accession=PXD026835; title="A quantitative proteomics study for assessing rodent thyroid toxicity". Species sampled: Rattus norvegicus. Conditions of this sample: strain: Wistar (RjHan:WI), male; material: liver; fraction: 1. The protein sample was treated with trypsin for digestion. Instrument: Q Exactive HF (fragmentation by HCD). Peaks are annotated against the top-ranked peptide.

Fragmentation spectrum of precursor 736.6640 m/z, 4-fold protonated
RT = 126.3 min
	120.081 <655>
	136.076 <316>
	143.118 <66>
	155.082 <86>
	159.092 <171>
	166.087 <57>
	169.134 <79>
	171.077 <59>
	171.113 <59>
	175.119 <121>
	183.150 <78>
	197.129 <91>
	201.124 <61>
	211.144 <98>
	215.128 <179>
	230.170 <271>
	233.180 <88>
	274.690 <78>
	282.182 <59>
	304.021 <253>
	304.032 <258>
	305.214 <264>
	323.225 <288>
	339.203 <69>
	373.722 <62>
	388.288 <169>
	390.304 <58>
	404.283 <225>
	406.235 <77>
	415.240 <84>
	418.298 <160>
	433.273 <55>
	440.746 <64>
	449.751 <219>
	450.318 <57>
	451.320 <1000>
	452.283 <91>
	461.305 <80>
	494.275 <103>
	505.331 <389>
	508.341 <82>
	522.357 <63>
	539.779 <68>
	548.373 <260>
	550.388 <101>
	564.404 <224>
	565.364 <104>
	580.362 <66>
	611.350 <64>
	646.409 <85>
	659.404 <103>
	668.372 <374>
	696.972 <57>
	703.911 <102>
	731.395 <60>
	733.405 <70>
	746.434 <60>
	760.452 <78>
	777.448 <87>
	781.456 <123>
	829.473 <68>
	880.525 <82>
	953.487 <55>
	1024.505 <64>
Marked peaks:
451.320,y1
611.350,y2
668.372,y3
781.456,y4
880.525,y5
404.283,b1
505.331,b2
659.404,b4
746.434,b5
829.473,b6-H2O
120.081,immonium F
305.214,intact tag
Proposed sequence: [TMTpro]-VTPGSTC[Carbamidomethyl]AVFGLGGVGLSVVIGC[Carbamidomethyl]K[TMTpro] - fairly confident, 90%
Chemical formula: C118[13C]14H221N29[15N]4O37S2
Calculated mass: 2942.6219 Da
Explained intensity: 37%
Cleavages seen: 9 of 23
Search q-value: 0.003
Residues whose order the peaks leave open: P3-G4, T6-V19